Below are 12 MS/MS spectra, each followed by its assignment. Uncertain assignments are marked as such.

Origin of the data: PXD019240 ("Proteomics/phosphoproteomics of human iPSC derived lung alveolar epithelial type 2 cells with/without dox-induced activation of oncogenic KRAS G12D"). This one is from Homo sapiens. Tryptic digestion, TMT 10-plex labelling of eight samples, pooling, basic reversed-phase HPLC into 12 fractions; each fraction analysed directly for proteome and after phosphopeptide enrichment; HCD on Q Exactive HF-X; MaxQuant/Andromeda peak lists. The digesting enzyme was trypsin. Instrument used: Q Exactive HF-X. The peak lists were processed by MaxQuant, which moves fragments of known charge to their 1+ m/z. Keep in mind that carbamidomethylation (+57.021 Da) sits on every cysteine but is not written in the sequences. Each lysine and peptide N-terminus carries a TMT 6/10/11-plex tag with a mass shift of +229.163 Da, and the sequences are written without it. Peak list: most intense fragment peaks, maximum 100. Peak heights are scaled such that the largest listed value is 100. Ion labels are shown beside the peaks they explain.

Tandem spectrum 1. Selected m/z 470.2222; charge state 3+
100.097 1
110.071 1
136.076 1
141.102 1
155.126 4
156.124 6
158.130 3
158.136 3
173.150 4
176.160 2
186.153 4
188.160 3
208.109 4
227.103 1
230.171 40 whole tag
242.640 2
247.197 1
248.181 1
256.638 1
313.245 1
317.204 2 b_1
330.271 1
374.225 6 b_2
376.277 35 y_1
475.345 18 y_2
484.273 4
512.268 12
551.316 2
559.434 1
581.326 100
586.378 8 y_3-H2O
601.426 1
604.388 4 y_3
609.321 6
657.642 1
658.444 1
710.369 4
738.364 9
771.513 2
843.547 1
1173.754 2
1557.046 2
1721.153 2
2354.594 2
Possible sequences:
#1 SGS(+79.97)S(+79.97)PEVK, probability 99%
Mass error: -0.4 ppm | Cleavages seen: 5 of 7 | Protein: Serine/arginine repetitive matrix protein 2 (SRRM2, Q9UQ35) | Species: Homo sapiens

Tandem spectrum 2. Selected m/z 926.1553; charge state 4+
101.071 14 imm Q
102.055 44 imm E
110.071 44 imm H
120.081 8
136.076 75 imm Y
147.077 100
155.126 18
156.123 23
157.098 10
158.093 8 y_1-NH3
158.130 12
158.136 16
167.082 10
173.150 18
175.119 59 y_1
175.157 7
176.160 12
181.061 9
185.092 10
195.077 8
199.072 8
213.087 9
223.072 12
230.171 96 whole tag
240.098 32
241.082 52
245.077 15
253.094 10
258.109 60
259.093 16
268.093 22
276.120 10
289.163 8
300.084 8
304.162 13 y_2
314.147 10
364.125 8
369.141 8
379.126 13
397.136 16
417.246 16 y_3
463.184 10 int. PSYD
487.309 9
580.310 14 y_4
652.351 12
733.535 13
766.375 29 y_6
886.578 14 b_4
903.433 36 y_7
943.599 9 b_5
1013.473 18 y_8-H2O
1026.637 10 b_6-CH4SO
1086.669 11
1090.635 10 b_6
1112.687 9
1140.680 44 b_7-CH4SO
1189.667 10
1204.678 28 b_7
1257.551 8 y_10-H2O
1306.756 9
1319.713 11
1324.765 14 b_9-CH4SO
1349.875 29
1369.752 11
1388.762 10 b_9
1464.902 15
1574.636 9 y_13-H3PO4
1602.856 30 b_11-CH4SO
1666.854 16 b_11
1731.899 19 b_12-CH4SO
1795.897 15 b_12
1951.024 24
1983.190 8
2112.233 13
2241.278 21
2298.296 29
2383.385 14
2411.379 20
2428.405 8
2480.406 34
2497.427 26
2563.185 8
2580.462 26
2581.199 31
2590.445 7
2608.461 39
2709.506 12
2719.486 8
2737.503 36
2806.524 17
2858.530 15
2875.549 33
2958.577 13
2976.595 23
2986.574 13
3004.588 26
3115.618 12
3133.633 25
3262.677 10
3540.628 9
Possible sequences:
#1 GLKEGM(+15.99)NPSYDEYADS(+79.97)DEDQHDAYLER, probability 90%
#2 GLKEGM(+15.99)NPSYDEY(+79.97)ADSDEDQHDAYLER, probability 5%
Same sequence; the site is what is uncertain.
Mass error: +0.1 ppm | Cleavages seen: 13 of 26 | Protein: FACT complex subunit SSRP1 (SSRP1, Q08945) | Species: Homo sapiens

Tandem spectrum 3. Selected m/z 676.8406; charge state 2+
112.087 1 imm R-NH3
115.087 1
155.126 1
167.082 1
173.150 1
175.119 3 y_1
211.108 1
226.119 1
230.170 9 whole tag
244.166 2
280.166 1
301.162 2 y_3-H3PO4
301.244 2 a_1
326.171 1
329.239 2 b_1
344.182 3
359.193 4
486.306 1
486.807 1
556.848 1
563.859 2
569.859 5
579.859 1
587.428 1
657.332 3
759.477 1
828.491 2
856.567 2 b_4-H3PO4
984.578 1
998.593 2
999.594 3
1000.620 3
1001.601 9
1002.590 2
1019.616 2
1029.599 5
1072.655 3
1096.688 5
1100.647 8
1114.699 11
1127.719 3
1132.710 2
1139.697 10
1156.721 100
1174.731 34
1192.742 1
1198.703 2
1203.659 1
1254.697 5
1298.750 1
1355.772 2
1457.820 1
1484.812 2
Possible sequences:
#1 VTKS(+79.97)GS(+79.97)R, probability 70%
#2 VT(+79.97)KSGS(+79.97)R, probability 15%
Same sequence; the site is what is uncertain.
Protein: Scaffold attachment factor B2 (SAFB2, Q14151) | Species: Homo sapiens

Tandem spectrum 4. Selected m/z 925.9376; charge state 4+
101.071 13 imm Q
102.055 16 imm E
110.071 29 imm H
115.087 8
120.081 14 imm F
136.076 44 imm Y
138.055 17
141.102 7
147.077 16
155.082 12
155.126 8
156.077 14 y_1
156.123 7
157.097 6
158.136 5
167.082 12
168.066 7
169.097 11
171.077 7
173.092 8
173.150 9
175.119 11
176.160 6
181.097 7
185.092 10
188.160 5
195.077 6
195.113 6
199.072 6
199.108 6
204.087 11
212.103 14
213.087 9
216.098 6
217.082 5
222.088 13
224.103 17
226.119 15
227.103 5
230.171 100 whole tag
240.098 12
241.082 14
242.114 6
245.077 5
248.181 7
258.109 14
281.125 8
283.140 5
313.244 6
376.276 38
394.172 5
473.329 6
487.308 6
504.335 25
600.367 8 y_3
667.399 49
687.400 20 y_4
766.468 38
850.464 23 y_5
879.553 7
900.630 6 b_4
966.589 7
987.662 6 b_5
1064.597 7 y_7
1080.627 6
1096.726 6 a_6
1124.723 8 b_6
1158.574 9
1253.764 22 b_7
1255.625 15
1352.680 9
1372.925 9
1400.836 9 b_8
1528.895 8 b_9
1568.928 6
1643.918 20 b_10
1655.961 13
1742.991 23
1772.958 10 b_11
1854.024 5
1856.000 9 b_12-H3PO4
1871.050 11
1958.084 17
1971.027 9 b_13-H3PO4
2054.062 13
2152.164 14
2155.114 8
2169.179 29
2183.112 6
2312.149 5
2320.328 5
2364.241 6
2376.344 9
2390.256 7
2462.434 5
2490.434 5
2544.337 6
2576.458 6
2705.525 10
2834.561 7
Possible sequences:
#1 KSLLSHEFQDET(+79.97)DT(+79.97)EEETLYSSKH, probability 95%
Mass error: +0.3 ppm | Cleavages seen: 13 of 23 | Protein: Carboxypeptidase D (CPD, O75976) | Species: Homo sapiens

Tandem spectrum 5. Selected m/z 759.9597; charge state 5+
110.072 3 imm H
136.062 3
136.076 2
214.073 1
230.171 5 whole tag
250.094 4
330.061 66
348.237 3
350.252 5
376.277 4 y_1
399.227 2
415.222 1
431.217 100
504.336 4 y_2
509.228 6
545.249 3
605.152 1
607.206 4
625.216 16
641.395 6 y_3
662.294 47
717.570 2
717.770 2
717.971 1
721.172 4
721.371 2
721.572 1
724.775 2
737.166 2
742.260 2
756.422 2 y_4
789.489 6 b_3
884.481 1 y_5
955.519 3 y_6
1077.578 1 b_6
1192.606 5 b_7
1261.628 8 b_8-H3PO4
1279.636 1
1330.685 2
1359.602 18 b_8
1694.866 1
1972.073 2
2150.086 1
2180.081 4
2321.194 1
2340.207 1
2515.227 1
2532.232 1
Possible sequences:
#1 KSDGACDS(+79.97)PS(+79.97)SDKENSSQIAQDHQK, probability 20%
#2 KSDGACDS(+79.97)PSSDKENSS(+79.97)QIAQDHQK, probability 20%
#3 KSDGACDS(+79.97)PSS(+79.97)DKENSSQIAQDHQK, probability 20%
#4 KSDGACDS(+79.97)PSSDKENS(+79.97)SQIAQDHQK, probability 20%
Same sequence; the site is what is uncertain.

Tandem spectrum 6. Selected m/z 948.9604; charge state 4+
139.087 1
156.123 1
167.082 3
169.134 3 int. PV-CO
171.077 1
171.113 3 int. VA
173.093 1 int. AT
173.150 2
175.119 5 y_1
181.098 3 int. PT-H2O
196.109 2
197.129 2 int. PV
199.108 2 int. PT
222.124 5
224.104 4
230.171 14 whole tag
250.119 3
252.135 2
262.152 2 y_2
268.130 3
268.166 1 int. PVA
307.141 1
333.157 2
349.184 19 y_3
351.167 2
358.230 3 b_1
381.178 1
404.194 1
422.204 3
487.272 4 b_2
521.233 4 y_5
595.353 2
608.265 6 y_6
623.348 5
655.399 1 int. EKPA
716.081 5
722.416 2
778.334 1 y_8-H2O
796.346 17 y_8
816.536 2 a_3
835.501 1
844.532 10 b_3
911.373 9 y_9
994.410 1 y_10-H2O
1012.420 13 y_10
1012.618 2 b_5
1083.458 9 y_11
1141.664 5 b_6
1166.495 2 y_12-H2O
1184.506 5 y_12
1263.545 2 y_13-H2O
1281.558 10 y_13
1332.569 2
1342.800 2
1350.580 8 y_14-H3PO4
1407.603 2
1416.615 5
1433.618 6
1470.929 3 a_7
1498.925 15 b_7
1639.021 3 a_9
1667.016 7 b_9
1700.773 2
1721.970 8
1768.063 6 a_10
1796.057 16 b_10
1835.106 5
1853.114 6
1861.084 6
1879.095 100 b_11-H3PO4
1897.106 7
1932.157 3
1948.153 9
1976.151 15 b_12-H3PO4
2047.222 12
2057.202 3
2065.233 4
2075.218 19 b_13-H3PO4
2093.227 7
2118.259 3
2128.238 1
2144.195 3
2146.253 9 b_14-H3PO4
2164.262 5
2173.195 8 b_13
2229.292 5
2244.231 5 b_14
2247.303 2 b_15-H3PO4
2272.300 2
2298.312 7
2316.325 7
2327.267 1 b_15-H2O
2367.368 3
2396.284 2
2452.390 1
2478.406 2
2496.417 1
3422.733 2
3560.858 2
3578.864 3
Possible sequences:
#1 QEKPAEKPAET(+79.97)PVATS(+79.97)PTATDSTSGDSSR, probability 65%
#2 QEKPAEKPAETPVAT(+79.97)S(+79.97)PTATDSTSGDSSR, probability 35%
Same sequence; the site is what is uncertain.
Protein: UV excision repair protein RAD23 homolog B (RAD23B, P54727) | Species: Homo sapiens

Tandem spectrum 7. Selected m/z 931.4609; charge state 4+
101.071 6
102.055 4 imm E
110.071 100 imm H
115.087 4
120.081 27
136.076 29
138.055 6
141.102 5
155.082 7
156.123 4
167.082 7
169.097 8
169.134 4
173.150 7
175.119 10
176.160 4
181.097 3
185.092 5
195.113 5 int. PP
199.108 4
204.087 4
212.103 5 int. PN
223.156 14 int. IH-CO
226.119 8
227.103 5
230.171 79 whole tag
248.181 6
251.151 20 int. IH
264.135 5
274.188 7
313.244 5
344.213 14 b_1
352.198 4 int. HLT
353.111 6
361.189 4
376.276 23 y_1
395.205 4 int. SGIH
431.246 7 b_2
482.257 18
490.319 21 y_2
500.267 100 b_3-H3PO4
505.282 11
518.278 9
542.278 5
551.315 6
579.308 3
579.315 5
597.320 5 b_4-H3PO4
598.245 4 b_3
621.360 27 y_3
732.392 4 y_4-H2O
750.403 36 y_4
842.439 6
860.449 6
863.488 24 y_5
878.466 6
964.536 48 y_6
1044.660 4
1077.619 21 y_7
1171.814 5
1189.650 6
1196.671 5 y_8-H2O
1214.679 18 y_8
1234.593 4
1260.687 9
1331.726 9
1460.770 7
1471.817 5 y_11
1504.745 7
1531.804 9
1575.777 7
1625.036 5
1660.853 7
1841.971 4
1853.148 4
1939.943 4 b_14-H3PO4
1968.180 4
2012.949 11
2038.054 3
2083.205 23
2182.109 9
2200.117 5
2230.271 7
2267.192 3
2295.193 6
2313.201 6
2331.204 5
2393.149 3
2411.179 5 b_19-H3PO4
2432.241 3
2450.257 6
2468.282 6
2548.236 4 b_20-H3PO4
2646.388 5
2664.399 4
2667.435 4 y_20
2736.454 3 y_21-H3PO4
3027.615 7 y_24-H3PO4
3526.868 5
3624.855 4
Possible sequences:
#1 NSS(+79.97)PPPS(+79.97)PNKNNNAVDSGIHLTIEMNK, probability 98%
Mass error: +0.0 ppm | Cleavages seen: 13 of 26 | Protein: Plasma membrane calcium-transporting ATPase 1 (ATP2B1, P20020) | Species: Homo sapiens

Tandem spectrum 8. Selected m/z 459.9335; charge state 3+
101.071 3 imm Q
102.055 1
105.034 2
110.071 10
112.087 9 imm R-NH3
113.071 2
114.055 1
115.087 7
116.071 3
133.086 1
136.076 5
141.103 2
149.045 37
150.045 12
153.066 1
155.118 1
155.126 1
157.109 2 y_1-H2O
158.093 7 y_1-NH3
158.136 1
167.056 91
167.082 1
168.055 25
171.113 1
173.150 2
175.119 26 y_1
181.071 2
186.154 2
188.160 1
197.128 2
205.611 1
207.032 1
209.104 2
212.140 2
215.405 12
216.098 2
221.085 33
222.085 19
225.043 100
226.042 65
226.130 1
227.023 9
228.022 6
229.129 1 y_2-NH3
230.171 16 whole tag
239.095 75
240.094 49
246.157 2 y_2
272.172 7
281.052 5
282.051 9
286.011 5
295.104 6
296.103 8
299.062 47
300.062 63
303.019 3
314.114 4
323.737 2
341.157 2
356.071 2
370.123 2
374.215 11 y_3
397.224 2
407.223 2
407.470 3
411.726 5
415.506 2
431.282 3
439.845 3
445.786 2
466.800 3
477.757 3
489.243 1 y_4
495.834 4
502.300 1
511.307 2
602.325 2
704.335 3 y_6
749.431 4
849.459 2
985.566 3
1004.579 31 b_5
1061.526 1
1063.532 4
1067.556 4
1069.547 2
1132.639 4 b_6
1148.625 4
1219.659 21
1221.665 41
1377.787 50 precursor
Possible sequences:
#1 SKSQDQAR, probability 90%
Mass error: +0.7 ppm | Cleavages seen: 5 of 7 | Protein: Serine/threonine-protein kinase PRP4 homolog (PRP4K, Q13523) | Species: Homo sapiens

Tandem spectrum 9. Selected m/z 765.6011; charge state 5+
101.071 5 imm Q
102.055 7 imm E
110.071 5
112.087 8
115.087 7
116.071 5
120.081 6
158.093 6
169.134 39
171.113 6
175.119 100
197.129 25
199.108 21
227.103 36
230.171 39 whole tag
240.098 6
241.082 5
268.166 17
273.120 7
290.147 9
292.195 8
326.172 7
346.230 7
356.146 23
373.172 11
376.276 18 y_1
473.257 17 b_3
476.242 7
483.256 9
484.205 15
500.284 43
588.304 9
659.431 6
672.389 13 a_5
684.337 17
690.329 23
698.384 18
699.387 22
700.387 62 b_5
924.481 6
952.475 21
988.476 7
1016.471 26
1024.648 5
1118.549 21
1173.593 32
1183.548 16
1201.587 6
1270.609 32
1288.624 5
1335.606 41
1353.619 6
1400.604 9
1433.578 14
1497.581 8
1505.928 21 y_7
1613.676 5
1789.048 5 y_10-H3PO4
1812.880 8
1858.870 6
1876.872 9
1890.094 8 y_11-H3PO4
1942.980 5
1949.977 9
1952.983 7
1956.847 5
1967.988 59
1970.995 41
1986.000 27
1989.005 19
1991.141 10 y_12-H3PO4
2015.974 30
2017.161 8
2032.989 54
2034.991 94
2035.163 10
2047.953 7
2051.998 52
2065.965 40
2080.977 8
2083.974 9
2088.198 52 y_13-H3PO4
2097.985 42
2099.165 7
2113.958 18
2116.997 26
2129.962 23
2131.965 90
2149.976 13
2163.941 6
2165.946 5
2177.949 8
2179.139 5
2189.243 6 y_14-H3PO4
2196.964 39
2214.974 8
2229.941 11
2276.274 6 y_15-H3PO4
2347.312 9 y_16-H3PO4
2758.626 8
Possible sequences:
#1 AGDNIPEEQPVASTPTTVS(+79.97)DGENKKDK, probability 70%
#2 AGDNIPEEQPVASTPTT(+79.97)VSDGENKKDK, probability 10%
Same sequence; the site is what is uncertain.

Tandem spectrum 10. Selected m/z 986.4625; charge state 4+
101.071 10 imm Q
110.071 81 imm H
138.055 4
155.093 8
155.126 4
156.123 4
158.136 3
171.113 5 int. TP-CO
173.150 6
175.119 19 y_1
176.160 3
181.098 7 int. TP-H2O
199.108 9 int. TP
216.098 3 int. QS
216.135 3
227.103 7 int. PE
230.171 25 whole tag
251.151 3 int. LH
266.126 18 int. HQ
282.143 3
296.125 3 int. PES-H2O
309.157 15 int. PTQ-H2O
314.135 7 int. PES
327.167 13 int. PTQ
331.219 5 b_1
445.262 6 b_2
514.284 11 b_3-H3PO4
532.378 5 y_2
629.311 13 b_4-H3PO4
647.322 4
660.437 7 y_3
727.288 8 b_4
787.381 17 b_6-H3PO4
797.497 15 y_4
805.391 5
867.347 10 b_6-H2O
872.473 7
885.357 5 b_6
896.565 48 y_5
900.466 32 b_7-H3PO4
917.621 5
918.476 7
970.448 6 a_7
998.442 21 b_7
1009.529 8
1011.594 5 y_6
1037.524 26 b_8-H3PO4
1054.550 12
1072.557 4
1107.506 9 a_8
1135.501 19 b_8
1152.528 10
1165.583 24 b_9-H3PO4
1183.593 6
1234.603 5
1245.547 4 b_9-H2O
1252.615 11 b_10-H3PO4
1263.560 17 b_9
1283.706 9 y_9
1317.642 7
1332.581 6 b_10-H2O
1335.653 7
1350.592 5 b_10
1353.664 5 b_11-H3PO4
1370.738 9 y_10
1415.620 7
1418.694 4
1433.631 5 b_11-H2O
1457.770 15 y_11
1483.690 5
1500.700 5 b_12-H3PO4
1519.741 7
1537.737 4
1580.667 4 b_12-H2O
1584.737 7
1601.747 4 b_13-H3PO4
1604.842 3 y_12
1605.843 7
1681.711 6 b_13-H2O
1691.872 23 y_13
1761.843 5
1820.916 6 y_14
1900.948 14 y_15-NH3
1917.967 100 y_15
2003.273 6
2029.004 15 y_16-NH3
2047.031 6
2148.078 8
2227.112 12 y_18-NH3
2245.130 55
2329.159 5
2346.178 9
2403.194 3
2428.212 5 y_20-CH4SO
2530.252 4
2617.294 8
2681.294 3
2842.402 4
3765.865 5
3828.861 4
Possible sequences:
#1 TNS(+79.97)DSALHQSTM(+15.99)TPTQPESFSSGSQDVHQKR, probability 90%
#2 TNSDS(+79.97)ALHQSTM(+15.99)TPTQPESFSSGSQDVHQKR, probability 5%
Same sequence; the site is what is uncertain.
Mass error: -1.2 ppm | Cleavages seen: 21 of 30 | Protein: CREB-regulated transcription coactivator 1 (CRTC1, Q6UUV9) | Species: Homo sapiens

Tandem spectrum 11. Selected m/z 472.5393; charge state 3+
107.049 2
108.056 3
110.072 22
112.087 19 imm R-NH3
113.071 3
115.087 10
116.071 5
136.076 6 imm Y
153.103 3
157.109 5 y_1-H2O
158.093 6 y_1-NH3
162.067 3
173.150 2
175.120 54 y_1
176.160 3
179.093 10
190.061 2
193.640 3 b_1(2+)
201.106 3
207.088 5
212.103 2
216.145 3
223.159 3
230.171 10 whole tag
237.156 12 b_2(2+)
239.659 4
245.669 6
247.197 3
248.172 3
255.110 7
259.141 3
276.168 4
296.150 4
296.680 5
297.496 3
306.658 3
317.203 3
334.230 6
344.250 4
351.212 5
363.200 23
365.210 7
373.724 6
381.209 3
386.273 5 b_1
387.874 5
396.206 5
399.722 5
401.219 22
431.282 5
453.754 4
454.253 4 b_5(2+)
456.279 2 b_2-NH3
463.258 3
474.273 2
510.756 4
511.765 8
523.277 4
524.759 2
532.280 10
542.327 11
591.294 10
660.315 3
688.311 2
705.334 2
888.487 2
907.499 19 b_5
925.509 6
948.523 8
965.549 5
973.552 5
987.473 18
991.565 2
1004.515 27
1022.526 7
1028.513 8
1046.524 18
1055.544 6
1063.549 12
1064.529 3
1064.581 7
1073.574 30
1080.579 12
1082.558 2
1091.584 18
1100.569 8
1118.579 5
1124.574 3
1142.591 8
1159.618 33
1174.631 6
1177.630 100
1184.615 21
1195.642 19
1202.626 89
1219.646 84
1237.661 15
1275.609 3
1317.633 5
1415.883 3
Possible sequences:
#1 RSYDRS(+79.97)S(+79.97)R, probability 55%
#2 RSY(+79.97)DRSS(+79.97)R, probability 25%
#3 RSY(+79.97)DRS(+79.97)SR, probability 5%
Same sequence; the site is what is uncertain.
Protein: Bridge-like lipid transfer protein family member 1 (BLTP1, Q2LD37) | Species: Homo sapiens

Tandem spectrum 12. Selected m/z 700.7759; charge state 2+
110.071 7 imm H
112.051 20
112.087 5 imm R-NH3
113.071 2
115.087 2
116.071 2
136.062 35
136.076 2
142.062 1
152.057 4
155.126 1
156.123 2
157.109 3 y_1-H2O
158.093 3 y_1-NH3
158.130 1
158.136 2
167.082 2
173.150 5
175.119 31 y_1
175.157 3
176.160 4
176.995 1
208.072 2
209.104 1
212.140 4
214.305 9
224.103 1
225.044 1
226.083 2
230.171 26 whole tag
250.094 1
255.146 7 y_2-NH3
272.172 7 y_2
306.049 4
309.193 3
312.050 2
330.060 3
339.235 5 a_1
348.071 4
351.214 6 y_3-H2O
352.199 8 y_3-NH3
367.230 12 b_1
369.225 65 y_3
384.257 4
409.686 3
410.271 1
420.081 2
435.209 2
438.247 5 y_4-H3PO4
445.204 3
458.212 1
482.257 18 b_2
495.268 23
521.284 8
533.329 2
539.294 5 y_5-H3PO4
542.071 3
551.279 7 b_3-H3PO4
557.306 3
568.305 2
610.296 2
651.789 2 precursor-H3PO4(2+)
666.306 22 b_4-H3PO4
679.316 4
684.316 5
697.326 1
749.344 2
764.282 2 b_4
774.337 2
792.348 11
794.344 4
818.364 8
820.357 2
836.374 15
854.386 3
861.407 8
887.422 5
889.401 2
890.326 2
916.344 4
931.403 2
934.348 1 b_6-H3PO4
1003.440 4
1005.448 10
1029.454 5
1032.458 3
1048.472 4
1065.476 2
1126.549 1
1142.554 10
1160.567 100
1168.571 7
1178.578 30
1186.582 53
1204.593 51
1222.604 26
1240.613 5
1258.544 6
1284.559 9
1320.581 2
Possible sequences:
#1 HDS(+79.97)DTS(+79.97)PPR, probability 98%
Mass error: -0.1 ppm | Cleavages seen: 6 of 8 | Protein: BUD13 homolog (BUD13, Q9BRD0) | Species: Homo sapiens